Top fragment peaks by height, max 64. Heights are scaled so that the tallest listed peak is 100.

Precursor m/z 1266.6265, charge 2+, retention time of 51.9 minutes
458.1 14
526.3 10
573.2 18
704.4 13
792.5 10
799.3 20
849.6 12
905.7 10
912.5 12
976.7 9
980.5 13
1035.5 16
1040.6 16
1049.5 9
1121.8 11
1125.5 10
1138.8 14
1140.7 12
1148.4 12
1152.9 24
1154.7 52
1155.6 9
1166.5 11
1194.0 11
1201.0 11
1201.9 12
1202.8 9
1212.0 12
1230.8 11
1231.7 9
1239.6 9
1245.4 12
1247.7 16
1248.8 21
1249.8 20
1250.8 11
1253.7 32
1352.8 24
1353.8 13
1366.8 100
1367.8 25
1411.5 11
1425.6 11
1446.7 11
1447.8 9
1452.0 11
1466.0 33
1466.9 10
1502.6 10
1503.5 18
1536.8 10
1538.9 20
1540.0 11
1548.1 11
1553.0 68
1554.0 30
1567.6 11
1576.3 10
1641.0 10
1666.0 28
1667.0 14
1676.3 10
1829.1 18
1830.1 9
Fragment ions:
y4	526.3
y7 +LC[Propionamide]V	912.5
y8 +Q	1040.6
y9 +N	1154.7
y11 +VL	1366.8
y12 +V	1466.0
y13 +S	1553.0
y14 +L	1666.0
y15 +Y	1829.1
y19^2	1152.9
b6	704.4
b8 +YL	980.5
b10 +SV	1166.5
b9-18	1049.5
b11-18	1247.7
y9 iso1	1155.6
y11 iso1	1367.8
y12 iso1	1466.9
y13 iso1	1554.0
y14 iso1	1667.0
y15 iso1	1830.1
Proposed sequence: MPC[Carbamidomethyl]AEDYLSVVLNQLC[Propionamide]VLHEK, 70%
Neutral mass: 2531.238 Da

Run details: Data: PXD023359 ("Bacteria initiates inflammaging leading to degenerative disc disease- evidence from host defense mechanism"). The sample material stems from Homo sapiens. The sample: clinical group: herniated disc. Digestion was done with trypsin. The measurements used LTQ Orbitrap Velos as the mass spectrometer and CID for fragmentation. Low-resolution MS/MS; allow 0.5 m/z on fragment masses.